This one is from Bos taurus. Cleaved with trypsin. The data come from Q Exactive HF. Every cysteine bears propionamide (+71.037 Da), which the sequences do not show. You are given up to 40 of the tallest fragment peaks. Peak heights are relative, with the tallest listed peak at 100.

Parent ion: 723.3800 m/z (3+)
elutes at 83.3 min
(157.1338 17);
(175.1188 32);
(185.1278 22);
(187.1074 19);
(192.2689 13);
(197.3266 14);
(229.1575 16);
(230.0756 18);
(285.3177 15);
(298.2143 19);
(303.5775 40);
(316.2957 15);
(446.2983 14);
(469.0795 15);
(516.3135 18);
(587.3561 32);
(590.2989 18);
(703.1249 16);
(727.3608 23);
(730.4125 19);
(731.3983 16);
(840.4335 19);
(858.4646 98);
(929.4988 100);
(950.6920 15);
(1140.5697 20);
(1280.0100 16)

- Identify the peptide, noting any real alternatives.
  ALINADELANDVAGAE(me)ALLDR
Probability correct: 0.90

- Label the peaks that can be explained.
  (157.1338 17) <a2>;
(175.1188 32) <y1>;
(185.1278 22) <b2>;
(187.1074 19) <none>;
(192.2689 13) <none>;
(197.3266 14) <none>;
(229.1575 16) <none>;
(230.0756 18) <internal-ND>;
(285.3177 15) <none>;
(298.2143 19) <b3>;
(303.5775 40) <none>;
(316.2957 15) <none>;
(446.2983 14) <none>;
(469.0795 15) <none>;
(516.3135 18) <y4>;
(587.3561 32) <y5>;
(590.2989 18) <none>;
(703.1249 16) <none>;
(727.3608 23) <b7>;
(730.4125 19) <y6>;
(731.3983 16) <none>;
(840.4335 19) <b8>;
(858.4646 98) <y8>;
(929.4988 100) <y9>;
(950.6920 15) <none>;
(1140.5697 20) <b11>;
(1280.0100 16) <none>

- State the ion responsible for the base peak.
  m/z 929.4988 is assigned as y9, that is, the last 9 residues (AGAEALLDR), charge 1+.